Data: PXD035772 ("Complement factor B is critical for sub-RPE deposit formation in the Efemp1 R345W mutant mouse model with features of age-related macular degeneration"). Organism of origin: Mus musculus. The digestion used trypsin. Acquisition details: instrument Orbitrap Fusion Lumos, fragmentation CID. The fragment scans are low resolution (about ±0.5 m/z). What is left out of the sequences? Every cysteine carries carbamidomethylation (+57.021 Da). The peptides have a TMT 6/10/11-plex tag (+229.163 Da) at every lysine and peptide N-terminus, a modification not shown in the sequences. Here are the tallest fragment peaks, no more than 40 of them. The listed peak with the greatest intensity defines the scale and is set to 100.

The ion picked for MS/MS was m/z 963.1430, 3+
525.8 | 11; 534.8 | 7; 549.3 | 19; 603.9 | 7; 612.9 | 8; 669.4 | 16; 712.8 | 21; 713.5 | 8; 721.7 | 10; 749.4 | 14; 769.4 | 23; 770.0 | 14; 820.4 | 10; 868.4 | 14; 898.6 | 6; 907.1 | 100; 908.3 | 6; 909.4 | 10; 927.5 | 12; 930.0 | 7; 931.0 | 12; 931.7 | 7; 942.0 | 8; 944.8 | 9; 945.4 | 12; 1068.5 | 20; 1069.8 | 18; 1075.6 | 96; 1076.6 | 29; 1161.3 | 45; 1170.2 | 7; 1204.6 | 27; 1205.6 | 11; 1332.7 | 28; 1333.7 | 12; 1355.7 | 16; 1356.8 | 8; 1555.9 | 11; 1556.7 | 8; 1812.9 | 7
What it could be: {"SQM[Oxidation]EFSISSLSIQEPSAATVTSDAR": "high"}
Formula: C118[13C]4H200N31[15N]O46S; Calculated mass: 2886.4120 Da; Backbone bonds with an ion: 9 of 24; Species: Mus musculus
Annotation:
549.3 y5
749.4 y7
820.4 y8
1075.6 y11
1204.6 y12
1332.7 y13
868.4 b5
1068.5 b7
534.8 b7(2+)
1355.7 b10
1555.9 b12
1812.9 b14
907.1 b14(2+)
1170.2 b20(2+)
769.4 b12-18(2+)
1161.3 b20-18(2+)
927.5 a6
1076.6 y11 isotope
1205.6 y12 isotope
1333.7 y13 isotope
1356.8 b10 isotope
1556.7 b12 isotope